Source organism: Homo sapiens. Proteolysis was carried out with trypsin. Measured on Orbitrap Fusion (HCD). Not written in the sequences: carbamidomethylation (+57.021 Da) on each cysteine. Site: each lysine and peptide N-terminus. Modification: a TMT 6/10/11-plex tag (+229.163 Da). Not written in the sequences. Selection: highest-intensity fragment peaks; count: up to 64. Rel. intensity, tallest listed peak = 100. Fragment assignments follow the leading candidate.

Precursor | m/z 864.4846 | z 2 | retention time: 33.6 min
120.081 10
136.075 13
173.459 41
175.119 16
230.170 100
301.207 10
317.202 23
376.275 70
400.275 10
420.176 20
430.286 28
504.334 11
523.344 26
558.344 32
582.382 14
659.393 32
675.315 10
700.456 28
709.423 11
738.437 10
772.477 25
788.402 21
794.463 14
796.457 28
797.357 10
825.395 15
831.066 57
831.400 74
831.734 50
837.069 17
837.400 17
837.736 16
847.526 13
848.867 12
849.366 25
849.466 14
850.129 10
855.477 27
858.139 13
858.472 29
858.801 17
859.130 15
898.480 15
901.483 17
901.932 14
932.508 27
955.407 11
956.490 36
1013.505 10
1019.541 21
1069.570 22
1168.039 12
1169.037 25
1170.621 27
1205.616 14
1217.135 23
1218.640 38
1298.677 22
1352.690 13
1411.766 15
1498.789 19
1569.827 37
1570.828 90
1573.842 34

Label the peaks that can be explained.
376.275: y(1); 523.344: y(2); 709.423: y(3); 796.457: y(4); 956.490: y(5); 1069.570: y(6); 1170.621: y(7); 1298.677: y(8); 1411.766: y(9); 317.202: b(1); 430.286: b(2); 558.344: b(3); 659.393: b(4); 772.477: b(5); 932.508: b(6); 1019.541: b(7); 1205.616: b(8); 1352.690: b(9); 855.477: p-H2O(2+); 120.081: imm. F; 230.170: cleaved tag

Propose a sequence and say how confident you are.
SLQTICSWFK (prob. 0.99)